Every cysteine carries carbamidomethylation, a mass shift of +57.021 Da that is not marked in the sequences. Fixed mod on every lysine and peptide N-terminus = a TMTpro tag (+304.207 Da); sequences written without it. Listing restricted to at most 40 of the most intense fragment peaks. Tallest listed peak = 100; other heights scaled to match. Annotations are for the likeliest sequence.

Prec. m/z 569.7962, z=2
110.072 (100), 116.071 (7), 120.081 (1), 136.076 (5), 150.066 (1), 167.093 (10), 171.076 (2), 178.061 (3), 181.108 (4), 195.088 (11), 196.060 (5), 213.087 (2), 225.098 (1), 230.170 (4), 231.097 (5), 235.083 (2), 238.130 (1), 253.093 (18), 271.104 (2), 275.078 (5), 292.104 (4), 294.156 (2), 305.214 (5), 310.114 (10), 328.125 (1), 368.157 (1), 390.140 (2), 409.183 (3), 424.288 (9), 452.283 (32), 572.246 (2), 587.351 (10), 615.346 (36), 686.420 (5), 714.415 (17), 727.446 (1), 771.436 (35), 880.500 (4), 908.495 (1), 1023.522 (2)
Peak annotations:
- H immonium, 110.072
- y1, 116.071
- F immonium, 120.081
- Y immonium, 136.076
- int GH-28, 167.093
- int GH, 195.088
- y2-18, 213.087
- int HD-28, 225.098
- y2, 231.097
- int HD, 253.093
- int VGH, 294.156
- cleaved tag, 305.214
- int GHD, 310.114
- y3, 368.157
- int VGHD, 409.183
- a1, 424.288
- b1, 452.283
- a2, 587.351
- b2, 615.346
- a3, 686.420
- b3, 714.415
- b4, 771.436
- a5, 880.500
- b5, 908.495
- b6, 1023.522
Peptide call: FYVGHDP
ID confidence: 98%
Mods: only the fixed ones
Formula: C48[13C]7H76N10[15N]2O14
Monoisotopic mass: 1137.5779 Da
Precursor mass error: -0.1 ppm
Explained intensity: 90%
Bonds covered: 6 of 6
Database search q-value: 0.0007
Protein's organism: Homo sapiens

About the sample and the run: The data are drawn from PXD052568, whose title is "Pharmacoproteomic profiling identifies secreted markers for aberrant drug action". Biological source: Homo sapiens. The sample: strain: HepaRG. Enzyme: trypsin.